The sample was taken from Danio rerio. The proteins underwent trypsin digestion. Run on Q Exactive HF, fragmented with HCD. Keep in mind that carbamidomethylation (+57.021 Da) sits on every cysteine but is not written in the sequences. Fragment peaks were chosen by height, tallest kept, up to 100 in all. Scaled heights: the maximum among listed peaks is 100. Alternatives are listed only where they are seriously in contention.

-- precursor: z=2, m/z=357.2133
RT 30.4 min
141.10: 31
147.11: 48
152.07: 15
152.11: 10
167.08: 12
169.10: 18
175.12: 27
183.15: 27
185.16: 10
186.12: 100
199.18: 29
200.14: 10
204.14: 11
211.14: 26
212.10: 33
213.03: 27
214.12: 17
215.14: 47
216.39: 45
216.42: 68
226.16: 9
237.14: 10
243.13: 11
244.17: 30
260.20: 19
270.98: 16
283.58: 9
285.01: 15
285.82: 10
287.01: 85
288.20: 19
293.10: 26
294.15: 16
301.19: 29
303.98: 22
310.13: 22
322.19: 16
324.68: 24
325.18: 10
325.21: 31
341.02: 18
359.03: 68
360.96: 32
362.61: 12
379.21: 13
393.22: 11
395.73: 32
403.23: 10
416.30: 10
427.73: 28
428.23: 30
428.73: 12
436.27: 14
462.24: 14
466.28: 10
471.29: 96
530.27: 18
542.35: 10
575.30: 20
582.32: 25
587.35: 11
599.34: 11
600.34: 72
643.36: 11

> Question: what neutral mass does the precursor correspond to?
A neutral mass of 712.412 Da follows from (m/z − 1.00728) × 2.

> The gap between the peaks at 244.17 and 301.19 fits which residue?
A difference of 57.02 is observed; it matches glycine (G), residue mass 57.02.

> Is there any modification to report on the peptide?
No modifications to list.

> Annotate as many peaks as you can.
y1 +K	147.11
y2 +P	244.17
y3 +G	301.19
y5 +GL	471.29
y6 +E	600.34
b2 +LE	243.13
y2-H2O	226.16
y6-H2O	582.32
a2	215.14

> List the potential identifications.
1) LEGLGPK 90%

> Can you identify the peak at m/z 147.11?
m/z 147.11 is due to y1, that is, the last residue (K), charge 1+.

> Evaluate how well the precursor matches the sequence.
m/z calculated: 357.2132. Resulting error: +0.1 ppm.

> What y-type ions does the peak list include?
y1, y2, y3, y5 and y6.